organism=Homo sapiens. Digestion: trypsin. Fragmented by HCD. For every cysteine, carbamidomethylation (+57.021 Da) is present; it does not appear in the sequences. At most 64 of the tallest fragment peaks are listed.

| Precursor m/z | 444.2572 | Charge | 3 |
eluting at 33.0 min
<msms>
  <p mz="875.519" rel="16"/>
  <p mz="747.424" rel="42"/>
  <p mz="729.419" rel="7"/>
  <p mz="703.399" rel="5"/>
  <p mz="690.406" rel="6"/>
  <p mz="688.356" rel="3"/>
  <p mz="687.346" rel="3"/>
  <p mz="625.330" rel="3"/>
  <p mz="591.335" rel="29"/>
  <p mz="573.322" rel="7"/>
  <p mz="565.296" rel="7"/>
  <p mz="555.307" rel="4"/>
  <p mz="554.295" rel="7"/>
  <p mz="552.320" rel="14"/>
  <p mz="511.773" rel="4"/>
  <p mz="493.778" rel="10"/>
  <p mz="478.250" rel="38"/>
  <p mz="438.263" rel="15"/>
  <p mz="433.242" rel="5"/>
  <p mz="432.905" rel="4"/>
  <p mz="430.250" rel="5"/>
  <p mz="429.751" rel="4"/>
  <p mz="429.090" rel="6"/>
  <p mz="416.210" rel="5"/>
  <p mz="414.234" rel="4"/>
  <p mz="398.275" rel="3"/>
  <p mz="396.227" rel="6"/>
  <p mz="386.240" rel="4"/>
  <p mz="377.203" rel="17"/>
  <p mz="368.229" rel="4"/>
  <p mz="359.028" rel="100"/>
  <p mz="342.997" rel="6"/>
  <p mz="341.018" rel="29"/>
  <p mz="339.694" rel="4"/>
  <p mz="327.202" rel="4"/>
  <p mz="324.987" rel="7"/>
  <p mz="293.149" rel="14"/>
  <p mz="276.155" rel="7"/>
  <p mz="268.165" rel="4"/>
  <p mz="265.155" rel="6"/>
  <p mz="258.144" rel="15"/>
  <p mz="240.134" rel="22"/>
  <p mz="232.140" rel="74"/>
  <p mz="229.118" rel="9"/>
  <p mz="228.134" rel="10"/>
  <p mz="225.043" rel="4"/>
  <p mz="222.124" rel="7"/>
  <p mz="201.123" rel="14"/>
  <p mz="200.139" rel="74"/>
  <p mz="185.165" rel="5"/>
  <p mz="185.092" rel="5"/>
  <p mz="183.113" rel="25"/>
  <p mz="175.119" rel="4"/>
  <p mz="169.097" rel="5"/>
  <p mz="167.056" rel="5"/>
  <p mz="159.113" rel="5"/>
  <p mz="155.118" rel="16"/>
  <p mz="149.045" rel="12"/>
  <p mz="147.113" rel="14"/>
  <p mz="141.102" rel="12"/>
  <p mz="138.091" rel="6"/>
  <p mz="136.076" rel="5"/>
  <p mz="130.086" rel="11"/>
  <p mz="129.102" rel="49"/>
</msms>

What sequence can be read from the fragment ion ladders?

The 3+ precursor ion, m/z 444.2572, has neutral mass 1329.750 Da.

y series, read from the C-terminus, starting from water plus a proton (19.018):
y1 147.113: +128.095 = K
y2 276.155: +129.042 = E
y3 377.203: +101.048 = T
y4 478.250: +101.047 = T
y5 591.335: +113.085 = L/I
y6 690.406: +99.071 = V
y7 747.424: +57.018 = G
y8 875.519: +128.095 = K
Delta mass, final y ion to intact peptide (MH+): 455.24 = a gap of unknown composition

b ladder, read from the N-terminal end, beginning with a proton (1.007):
b2 228.134: +227.127 = a gap (could be A + R, or L/I + N, or Q + V, in either order)
b3 327.202: +99.068 = V

Between the cleavages of b 327.202 and y 875.519, by the precursor mass: 129.04 = E

Together the steps give (227.127 Da)VEKGVLTTEK, with each open stretch written as its mass. Leu and Ile weigh the same, so both are written L.

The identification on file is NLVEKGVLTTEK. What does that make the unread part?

The gap of 227.127 is NL, calculated 227.127.
Its calculated mass is 1329.750 Da, and the precursor gives 1329.750.

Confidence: 0.99
Assigned peaks:
200.139,a2+
129.102,y1-H2O+
747.424,y7+
478.250,y4+
591.335,y5+
377.203,y3+
875.519,y8+
438.263,y8++
258.144,y2-H2O+
147.113,y1+
552.320,y10++
130.086,y1-NH3+
493.778,y9-H2O++
228.134,b2+
729.419,y7-H2O+
276.155,y2+
573.322,y5-H2O+
690.406,y6+
327.202,b3+
414.234,internal VEKG
429.751,y8-NH3++
398.275,internal KGVL